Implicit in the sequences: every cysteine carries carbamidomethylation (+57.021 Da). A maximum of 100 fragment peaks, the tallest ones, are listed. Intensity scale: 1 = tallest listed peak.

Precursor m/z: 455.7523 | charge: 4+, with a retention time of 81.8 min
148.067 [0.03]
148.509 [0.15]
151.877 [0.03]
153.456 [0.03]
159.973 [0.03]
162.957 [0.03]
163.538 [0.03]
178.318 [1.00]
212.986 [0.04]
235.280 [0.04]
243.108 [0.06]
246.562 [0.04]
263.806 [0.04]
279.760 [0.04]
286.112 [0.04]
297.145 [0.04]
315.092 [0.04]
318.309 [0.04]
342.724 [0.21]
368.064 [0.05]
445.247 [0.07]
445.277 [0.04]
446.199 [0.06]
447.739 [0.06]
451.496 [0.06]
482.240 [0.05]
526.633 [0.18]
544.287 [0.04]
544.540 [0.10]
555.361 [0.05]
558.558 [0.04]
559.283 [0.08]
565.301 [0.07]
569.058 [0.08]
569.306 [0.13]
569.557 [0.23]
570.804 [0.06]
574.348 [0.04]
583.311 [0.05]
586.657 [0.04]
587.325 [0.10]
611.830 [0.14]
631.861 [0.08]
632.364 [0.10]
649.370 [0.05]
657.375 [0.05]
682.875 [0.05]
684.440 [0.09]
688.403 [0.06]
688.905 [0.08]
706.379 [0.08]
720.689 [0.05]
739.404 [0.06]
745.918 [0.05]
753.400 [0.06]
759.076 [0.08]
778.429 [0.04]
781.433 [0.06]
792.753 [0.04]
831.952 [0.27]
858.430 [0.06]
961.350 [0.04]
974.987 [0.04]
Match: NQADLDALKVHMPVIR
Certainty: more likely than not, 70%
Alternatives: NQADIDALKVHMPVIR (less likely, 30%)
Mass alone cannot separate the I and L versions.
Neutral mass: 1818.980 Da
Ion assignments for the leading candidate: 831.952 is c15++ | 526.633 is y14+++ | 611.830 is c11++ | 632.364 is z11++ 13C | 688.905 is z12++ 13C | 631.861 is z11++ | 559.283 is c5+ | 446.199 is c4+ | 243.108 is b2+ | 781.433 is z14++ | 688.403 is z12++ | 451.496 is prec-NH3++++ | 858.430 is c8+ | 745.918 is z13++ | 574.348 is z10++

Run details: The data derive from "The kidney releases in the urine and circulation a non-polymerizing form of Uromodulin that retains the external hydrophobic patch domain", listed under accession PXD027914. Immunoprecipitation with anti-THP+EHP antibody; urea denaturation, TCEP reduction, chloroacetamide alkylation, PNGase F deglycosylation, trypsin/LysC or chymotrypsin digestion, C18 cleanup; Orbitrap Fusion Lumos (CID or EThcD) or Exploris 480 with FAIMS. Sample details: organism: Homo sapiens; method: Orbitrap Fusion Lumos, trypsin digest, EThcD. The proteins had been digested by trypsin. The experiment used EThcD for fragmentation.